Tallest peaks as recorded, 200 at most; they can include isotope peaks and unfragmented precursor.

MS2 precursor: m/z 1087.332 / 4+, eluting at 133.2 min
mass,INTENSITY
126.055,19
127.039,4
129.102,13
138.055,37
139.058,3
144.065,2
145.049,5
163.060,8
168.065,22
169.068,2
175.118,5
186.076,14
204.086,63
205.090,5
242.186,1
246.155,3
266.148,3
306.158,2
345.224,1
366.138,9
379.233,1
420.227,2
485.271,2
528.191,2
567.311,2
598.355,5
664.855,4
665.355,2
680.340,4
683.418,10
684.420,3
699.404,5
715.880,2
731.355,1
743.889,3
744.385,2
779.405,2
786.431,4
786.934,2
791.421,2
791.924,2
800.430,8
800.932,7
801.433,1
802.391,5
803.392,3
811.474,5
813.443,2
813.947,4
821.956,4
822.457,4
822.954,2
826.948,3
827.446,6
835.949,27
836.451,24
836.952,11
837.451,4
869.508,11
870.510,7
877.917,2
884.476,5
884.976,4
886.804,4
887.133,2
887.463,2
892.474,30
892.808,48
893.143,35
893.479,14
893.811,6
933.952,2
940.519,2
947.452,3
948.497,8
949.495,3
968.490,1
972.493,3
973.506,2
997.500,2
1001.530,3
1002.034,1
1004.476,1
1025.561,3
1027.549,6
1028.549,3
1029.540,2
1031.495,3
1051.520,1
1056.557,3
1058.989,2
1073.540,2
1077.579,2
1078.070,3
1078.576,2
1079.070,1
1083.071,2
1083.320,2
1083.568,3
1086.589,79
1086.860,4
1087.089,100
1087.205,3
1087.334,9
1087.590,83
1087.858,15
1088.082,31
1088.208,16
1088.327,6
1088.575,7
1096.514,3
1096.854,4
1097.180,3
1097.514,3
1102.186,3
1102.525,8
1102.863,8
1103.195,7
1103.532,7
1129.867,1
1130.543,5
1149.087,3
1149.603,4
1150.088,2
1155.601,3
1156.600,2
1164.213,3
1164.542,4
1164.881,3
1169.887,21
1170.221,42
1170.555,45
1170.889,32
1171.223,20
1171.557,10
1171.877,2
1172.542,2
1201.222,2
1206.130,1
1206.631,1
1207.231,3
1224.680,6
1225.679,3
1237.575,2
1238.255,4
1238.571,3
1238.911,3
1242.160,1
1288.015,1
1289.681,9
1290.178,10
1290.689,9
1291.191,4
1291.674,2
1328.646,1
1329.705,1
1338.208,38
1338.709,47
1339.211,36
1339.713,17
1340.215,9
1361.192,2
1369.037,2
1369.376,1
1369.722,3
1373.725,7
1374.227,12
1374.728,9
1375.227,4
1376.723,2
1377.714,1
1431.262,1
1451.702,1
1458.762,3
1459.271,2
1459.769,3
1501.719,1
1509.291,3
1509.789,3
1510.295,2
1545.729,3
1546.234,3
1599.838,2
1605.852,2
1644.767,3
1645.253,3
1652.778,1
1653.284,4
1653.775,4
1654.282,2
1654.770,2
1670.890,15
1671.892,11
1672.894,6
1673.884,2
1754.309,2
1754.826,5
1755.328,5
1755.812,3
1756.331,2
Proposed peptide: KINELTGIKESDTGLAPPALWDLAADKQTLQSEQPLQVAR isolated at M+1, 90%
Modifications: none
Chemical formula: C191H314N52O63
Calculated mass: 4344.2965 Da
Bonds covered: 21 of 39
Organism: Homo sapiens
Order not fixed by the main ion series: K1-I2, N3-E4, G7-I8, K9-D12, T13-G14, P18-L20, W21-D26, K27-L30, P35-L36
Labelled peaks: 175.118 y1 | 242.186 b2 | 246.155 y2 | 266.148 int(APP) | 345.224 y3 | 379.233 int(LAPP) | 485.271 b4 | 598.355 b5 | 664.855 b12^2+ | 665.355 b12^2+ iso1 | 680.340 int(PPALWD) | 683.418 y6 | 684.420 y6 iso1 | 699.404 b6 | 743.889 b14^2+ | 744.385 b14^2+ iso1 | 791.421 b15-H2O^2+ | 791.924 b15-NH3^2+ | 800.430 b15^2+ | 800.932 b15^2+ iso1 | 801.433 b15^2+ iso2 | 811.474 y7 | 813.443 y14^2+ | 813.947 y14^2+ iso1 | 826.948 b16-H2O^2+ | 827.446 b16-H2O^2+ iso1 | 835.949 b16^2+ | 836.451 b16^2+ iso1 | 836.952 b16^2+ iso2 | 837.451 b16^2+ iso3 | 869.508 b8 | 870.510 b8 iso1 | 884.476 b17^2+ | 884.976 b17^2+ iso1 | 892.474 y24^3+ | 892.808 y24^3+ iso1 | 893.143 y24^3+ iso2 | 893.479 y24^3+ iso3 | 940.519 y8 | 1027.549 y9 | 1028.549 y9 iso1 | 1149.087 y20^2+ | 1155.601 y10 | 1156.600 y10 iso1 | 1289.681 y23^2+ | 1290.178 y23^2+ iso1 | 1290.689 y23^2+ iso2 | 1291.191 y23^2+ iso3 | 1291.674 b36^3+ | 1329.705 y24-NH3^2+ | 1338.208 y24^2+ | 1338.709 y24^2+ iso1 | 1339.211 y24^2+ iso2 | 1339.713 y24^2+ iso3 | 1373.725 y25^2+ | 1374.227 y25^2+ iso1 | 1374.728 y25^2+ iso2 | 1375.227 y25^2+ iso3 | 1509.291 y28^2+ | 1509.789 y28^2+ iso1 | 1510.295 y28^2+ iso2 | 1599.838 b15 | 1670.890 b16 | 1671.892 b16 iso1 | 1672.894 b16 iso2 | 1673.884 b16 iso3

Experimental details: The specimen is from Homo sapiens. Recorded for this sample: method: strong cation exchange fractionation; extract: strong cation exchange peptide fraction; fraction: SCX fraction X. Protease for the digest: trypsin. For these spectra the fragmentation method was HCD.